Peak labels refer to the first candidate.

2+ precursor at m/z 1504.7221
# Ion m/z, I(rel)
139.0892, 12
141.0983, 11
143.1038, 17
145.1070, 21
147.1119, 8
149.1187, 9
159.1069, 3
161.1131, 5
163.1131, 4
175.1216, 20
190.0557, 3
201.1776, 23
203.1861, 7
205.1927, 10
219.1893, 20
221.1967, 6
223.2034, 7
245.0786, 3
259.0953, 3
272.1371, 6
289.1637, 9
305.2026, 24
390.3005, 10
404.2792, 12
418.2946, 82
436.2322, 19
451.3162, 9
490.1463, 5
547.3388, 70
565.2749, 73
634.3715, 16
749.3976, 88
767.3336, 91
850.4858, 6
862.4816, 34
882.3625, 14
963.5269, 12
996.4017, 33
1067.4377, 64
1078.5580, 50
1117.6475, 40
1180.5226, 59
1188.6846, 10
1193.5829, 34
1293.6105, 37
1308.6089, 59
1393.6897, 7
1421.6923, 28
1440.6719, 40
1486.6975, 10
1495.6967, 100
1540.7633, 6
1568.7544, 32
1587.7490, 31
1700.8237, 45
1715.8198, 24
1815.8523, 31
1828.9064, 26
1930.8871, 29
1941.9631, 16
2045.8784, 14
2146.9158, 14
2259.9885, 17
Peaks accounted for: 175.1216 y1; 245.0786 internal DE; 272.1371 y2-NH3; 289.1637 y2; 390.3005 a1; 418.2946 b1; 436.2322 y3; 547.3388 b2; 565.2749 y4; 634.3715 b3; 749.3976 b4; 767.3336 y6; 862.4816 b5; 882.3625 y7; 963.5269 b6; 996.4017 y8; 1067.4377 y9; 1078.5580 b7; 1180.5226 y10; 1193.5829 b8; 1293.6105 y11; 1308.6089 b9; 1393.6897 a10; 1421.6923 b10; 1440.6719 y12; 1495.6967 p-H2O++; 1540.7633 a11; 1568.7544 b11; 1587.7490 y13; 1700.8237 y14; 1715.8198 b12; 1815.8523 y15; 1828.9064 b13; 1930.8871 y16; 1941.9631 b14; 2045.8784 y17; 2146.9158 y18
Top hit: (itraq8)-LESDLTDDDLFFLLANDSDEFNR (almost certain, 99%)
PTMs: an iTRAQ 8-plex tag on the N-terminus
Chemical formula: C125[13C]7H198N31[15N]O48
Calculated mass: 3007.4241 Da
Precursor mass error: +1.8 ppm
Intensity explained: 82%
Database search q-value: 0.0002
Observed mass: 3007.430 Da

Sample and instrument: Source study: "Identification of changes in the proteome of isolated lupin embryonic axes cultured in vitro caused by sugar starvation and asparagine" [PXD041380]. The study's record names Lupinus albus and Lupinus mutabilis. Conditions of this sample: material: embryonic axes; time: 96 h in vitro culture; medium: Heller medium. The proteins had been digested by trypsin. Instrument used: Q Exactive.